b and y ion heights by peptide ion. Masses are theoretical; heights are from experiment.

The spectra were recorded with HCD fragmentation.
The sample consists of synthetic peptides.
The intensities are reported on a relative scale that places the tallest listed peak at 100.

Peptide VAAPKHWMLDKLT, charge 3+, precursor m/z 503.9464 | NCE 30
120.066;31 y1+
171.113;100 b2+
233.150;14 y2+
234.152;2 b5++
242.150;16 b3+
302.682;2 b6++
339.203;4 b4+
361.245;12 y3+
395.722;6 b7++
453.741;7 y7++
461.242;3 b8++
476.271;11 y4+
517.784;4 b9++
522.271;11 y8++
589.356;18 y5+
604.357;8 b6+
634.845;74 y10++
639.345;16 b11++
670.363;62 y11++
695.887;8 b12++
705.882;62 y12++
720.396;11 y6+
790.436;2 b7+
906.475;14 y7+
921.476;2 b8+
1034.560;3 b9+
1043.534;9 y8+
1149.587;4 b10+
1171.629;1 y9+
1268.682;2 y10+

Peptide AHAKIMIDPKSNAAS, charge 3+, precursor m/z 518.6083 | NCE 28
106.050;100 y1+
177.087;36 y2+
209.103;80 b2+
248.124;2 y3+
280.140;20 b3+
326.684;13 b6++
337.677;13 y7++
383.226;24 b7++
408.235;11 b4+
440.739;84 b8++
489.265;7 b9++
521.319;24 b5+
553.313;18 b10++
577.294;4 y6+
596.829;7 b11++
637.842;4 y12++
652.360;25 b6+
653.850;13 b12++
673.361;27 y13++
674.347;60 y7+
689.369;87 b13++
724.888;51 b14++
765.444;25 b7+
789.374;15 y8+
880.471;55 b8+
902.458;5 y9+
977.524;2 b9+
1033.498;4 y10+

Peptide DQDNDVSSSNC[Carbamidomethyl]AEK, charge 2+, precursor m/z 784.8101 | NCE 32
147.113;5 y1+
244.093;33 b2+
276.155;5 y2+
347.193;7 y3+
359.120;12 b3+
473.163;5 b4+
507.223;10 y4+
588.190;14 b5+
621.266;10 y5+
687.258;4 b6+
708.298;18 y6+
774.290;1 b7+
795.330;31 y7+
882.362;100 y8+
981.431;27 y9+
1096.458;17 y10+
1210.500;11 y11+
1325.527;20 y12+

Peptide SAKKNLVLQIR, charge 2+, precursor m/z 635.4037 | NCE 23
175.119;17 y1+
287.171;27 b3+
288.203;10 y2+
415.266;42 b4+
416.262;21 y3+
492.322;32 y8++
529.346;29 y4+
556.369;95 y9++
591.888;9 y10++
628.414;44 y5+
642.393;22 b6+
741.498;42 y6+
854.546;10 b8+
855.541;100 y7+
982.604;7 b9+
983.636;72 y8+
1095.688;11 b10+

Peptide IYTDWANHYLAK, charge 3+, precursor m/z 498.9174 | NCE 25
147.113;6 y1+
218.150;6 y2+
277.155;13 b2+
331.234;3 y3+
494.297;4 y4+
501.761;20 y8++
559.275;12 y9++
609.799;100 y10++
631.356;3 y5+
691.330;59 y11++
745.399;6 y6+
816.436;9 y7+
1001.448;2 b8+
1002.516;5 y8+
1117.542;3 y9+

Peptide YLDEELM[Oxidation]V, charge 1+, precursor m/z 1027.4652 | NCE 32
265.122;100 y2+
277.155;51 b2+
378.206;56 y3+
392.182;80 b3+
507.248;5 y4+
521.224;41 b4+
650.267;64 b5+
763.351;25 b6+
864.402;8 y7+
910.386;5 b7+

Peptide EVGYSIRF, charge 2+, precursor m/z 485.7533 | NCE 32
166.086;18 y1+
229.118;6 b2+
322.187;11 y2+
435.271;10 y3+
522.303;77 y4+
685.367;13 y5+
742.388;100 y6+
841.457;3 y7+